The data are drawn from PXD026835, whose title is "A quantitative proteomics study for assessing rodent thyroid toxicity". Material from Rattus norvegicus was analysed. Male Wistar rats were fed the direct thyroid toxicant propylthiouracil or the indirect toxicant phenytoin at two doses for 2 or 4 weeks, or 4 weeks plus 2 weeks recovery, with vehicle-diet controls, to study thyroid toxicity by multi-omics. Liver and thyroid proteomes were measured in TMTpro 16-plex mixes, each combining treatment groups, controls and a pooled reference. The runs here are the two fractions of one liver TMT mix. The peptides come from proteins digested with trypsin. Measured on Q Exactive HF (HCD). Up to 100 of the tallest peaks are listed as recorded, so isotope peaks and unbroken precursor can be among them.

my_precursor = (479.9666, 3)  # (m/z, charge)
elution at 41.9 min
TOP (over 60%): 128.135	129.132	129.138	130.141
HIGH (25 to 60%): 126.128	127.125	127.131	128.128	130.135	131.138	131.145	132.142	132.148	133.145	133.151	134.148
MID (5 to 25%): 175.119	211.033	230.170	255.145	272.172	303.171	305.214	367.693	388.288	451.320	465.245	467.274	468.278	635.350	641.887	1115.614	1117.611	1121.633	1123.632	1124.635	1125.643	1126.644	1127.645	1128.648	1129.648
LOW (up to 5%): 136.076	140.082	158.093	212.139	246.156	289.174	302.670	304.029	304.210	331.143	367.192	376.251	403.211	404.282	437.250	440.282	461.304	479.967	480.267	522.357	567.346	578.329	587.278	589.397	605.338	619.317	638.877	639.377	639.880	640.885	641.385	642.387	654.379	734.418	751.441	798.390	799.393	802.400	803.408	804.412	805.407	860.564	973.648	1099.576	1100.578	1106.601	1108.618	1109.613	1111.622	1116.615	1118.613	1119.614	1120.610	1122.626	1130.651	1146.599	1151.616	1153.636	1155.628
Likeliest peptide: [TMTpro]-C[Carbamidomethyl]LGVK[TMTpro]PR
Conf.: 99%
Error: -0.2 ppm
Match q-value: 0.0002
Stretches of unproven order: none
Marked peaks: tag reporter (126.128); tag reporter (127.125); tag reporter (127.131); tag reporter (128.128); tag reporter (128.135); tag reporter (129.132); tag reporter (129.138); tag reporter (130.135); tag reporter (130.141); tag reporter (131.138); tag reporter (131.145); tag reporter (132.142); tag reporter (132.148); tag reporter (133.145); tag reporter (133.151); tag reporter (134.148); y1-NH3 (158.093); y1 (175.119); y2-NH3 (255.145); y2 (272.172); whole tag (305.214); a1 (437.250); b1 (465.245); parent(3+) (479.967); b2 (578.329); int(GVK[TMTpro]) (589.397); b3 (635.350); b4 (734.418); y5 (860.564); y6 (973.648)